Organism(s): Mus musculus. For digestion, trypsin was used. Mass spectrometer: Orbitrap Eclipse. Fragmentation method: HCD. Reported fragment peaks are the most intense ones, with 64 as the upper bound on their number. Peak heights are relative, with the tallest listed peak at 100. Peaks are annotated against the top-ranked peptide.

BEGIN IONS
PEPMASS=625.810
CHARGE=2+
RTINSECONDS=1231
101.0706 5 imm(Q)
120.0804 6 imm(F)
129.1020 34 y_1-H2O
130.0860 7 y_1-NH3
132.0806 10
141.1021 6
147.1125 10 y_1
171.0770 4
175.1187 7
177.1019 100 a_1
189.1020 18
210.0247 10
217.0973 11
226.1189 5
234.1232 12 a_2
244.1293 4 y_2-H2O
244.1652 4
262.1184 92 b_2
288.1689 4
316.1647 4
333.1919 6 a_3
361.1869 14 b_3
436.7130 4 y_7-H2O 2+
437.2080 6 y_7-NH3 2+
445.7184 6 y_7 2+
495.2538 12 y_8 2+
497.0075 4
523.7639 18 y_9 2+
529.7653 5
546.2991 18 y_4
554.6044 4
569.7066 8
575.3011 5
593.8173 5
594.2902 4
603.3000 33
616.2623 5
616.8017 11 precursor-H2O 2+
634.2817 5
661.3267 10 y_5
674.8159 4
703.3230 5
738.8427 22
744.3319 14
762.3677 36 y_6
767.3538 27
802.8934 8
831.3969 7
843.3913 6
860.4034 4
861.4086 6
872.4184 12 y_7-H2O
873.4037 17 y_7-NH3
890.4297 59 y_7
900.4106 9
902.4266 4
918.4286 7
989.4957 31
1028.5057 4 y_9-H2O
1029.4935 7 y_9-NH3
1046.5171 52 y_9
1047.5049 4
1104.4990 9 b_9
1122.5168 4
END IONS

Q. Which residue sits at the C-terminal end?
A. It is lysine (K).

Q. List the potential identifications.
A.
#1 [Carbamidomethyl]-FGVQTDRQDK (probable, 85%)

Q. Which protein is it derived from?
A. Src substrate cortactin (Cttn, Q60598), residues 236 to 245.

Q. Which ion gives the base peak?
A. m/z 177.1019 is a_1: the first residue (F), charge 1+, minus CO.

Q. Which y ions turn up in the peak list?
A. y1, y4, y5, y6, y7, y8 and y9.

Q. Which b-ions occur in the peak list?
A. b2, b3 and b9.